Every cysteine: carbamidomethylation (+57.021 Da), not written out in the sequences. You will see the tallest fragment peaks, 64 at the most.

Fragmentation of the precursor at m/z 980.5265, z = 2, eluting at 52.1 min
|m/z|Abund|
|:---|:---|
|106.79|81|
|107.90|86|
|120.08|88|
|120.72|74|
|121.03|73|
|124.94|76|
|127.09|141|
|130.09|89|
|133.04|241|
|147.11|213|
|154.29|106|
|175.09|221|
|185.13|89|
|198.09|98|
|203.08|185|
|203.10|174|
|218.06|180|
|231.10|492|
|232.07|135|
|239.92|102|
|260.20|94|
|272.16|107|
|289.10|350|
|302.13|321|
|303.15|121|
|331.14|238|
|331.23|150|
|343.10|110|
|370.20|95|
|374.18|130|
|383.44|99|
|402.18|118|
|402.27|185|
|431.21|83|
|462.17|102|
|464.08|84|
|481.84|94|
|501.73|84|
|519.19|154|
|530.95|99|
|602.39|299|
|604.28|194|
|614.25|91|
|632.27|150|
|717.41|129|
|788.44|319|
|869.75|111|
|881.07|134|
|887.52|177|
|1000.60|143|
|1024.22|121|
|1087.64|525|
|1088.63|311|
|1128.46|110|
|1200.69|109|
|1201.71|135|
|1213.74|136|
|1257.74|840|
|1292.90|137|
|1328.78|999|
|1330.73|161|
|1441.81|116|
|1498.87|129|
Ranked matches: {"TEACGIAGLSIVADSLAAIK": "99%"}
Elemental formula: C84H146N22O29S
Theoretical neutral mass: 1959.0347 Da
Precursor error: +1.9 ppm
Explained intensity: 63%
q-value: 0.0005
Precursor neutral mass: 1959.038 Da
Fragment ions:
* 130.09 = y1-NH3
* 133.04 = imm(C(cam))
* 147.11 = y1
* 185.13 = IA internal
* 203.10 = a2
* 218.06 = CG internal
* 231.10 = b2
* 232.07 = AC internal
* 260.20 = y2
* 272.16 = SLA internal
* 289.10 = ACG internal
* 302.13 = b3
* 331.14 = CGI internal
* 331.23 = y3
* 402.18 = ACGI internal
* 402.27 = y4
* 462.17 = b4
* 519.19 = b5
* 602.39 = y6
* 632.27 = b6
* 717.41 = y7
* 788.44 = y8
* 887.52 = y9
* 1000.60 = y10
* 1087.64 = y11
* 1257.74 = y13
* 1328.78 = y14
* 1498.87 = y16

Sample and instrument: Protease used: trypsin. Instrument: Q Exactive HF (fragmentation by HCD).